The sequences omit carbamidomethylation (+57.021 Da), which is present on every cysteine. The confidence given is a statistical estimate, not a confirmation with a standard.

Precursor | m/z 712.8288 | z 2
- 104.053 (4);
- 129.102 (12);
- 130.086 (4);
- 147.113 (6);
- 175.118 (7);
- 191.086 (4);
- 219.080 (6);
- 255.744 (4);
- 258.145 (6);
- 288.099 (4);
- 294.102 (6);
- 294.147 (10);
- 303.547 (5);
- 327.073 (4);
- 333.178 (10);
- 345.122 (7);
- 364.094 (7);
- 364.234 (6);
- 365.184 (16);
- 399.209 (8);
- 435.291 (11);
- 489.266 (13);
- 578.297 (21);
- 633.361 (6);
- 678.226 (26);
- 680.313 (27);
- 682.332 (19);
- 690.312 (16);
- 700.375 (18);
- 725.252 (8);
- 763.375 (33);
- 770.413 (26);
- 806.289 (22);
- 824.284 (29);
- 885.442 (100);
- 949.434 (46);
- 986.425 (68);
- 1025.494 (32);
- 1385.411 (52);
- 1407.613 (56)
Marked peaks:
147.11  y1 +K
294.15  y2 +M[Oxidation]
365.18  y3 +A
578.30  y5 +NV
763.38  y7 +AN
949.43  y9 +DA
219.08  b2 +MS
129.10  y1-H2O
130.09  y1-NH3
770.41  y8-CH4SO
885.44  y9-CH4SO
288.10  b3-H2O
345.12  b4-H2O
191.09  a2
258.15  internal SGI
104.05  imm(M)
Best candidate: MSSGIDAANNVAM[Oxidation]K (prob. 0.99)
Formula: C56H97N17O22S2 | Error: -0.4 ppm | Bonds covered: 7 of 13 | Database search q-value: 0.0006 | Protein: Coatomer subunit gamma (CHLRE_06g310750v5, A0A2K3DRN1) | Position in protein: 865-878 | Species: Chlamydomonas reinhardtii | Measured neutral mass: 1423.643 Da

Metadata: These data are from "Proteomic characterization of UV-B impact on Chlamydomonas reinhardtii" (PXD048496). Material from Chlamydomonas reinhardtii was analysed. Experimental condition: material: cells, membrane-enriched pellet; treatment: control (UV-B blocked); time: 16 h; medium: High Salt Medium. The proteins underwent trypsin digestion. The instrument used was Q Exactive HF.